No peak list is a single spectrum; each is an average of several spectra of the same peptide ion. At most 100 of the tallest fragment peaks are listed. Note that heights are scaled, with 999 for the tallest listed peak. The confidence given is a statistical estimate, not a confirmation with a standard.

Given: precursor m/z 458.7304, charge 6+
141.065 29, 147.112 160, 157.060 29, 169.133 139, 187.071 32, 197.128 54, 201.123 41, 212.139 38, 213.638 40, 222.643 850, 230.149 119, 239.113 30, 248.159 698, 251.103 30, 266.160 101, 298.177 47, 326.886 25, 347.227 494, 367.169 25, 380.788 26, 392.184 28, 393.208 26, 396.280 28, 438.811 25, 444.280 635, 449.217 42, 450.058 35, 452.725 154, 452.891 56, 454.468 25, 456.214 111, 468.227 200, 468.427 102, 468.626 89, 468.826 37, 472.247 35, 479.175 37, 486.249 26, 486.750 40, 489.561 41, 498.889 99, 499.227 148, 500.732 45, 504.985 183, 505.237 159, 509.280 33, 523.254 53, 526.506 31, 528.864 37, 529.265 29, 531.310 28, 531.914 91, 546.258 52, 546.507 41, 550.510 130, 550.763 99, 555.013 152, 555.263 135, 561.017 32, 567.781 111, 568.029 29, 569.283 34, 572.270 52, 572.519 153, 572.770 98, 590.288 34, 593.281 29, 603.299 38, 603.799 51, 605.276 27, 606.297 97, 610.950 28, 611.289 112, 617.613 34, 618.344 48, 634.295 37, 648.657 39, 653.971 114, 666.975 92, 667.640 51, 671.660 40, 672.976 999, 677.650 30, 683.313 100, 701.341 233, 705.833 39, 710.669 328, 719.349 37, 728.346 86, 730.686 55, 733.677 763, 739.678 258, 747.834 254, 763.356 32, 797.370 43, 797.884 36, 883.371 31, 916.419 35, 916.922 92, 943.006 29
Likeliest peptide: ADYEKHKVYAC(+57.02)EVTHQGLSSPVTK
Certainty: confident, 99%
Molecular formula: C120H187N33O39S
Matched intensity: 57%
Bond coverage: 17 of 23
Fragment assignments: y1+ 147.112; int PV-CO 169.133; b2+ 187.071; int PV 197.128; int VT 201.123; y4-H2O++ 213.638; y4++ 222.643; y2-H2O+ 230.149; int TH 239.113; y2+ 248.159; y5++ 266.160; int PVT 298.177; y3+ 347.227; int THQ 367.169; y4+ 444.280; b4+ 479.175; b8++ 486.249; b12+++ 498.889; b12+++ iso1 499.227; y5+ 531.310; b13+++ 531.914; b9++ 567.781; b10++ 603.299; b10++ iso1 603.799; b15+++ 611.289; y6+ 618.344; b16+++ 653.971; b17+++ 672.976; b11++ 683.313; b18+++ 710.669; b19+++ 739.678; b12++ 747.834; b13++ 797.370; b13++ iso1 797.884; b15++ 916.419

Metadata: The data were collected using HCD fragmentation.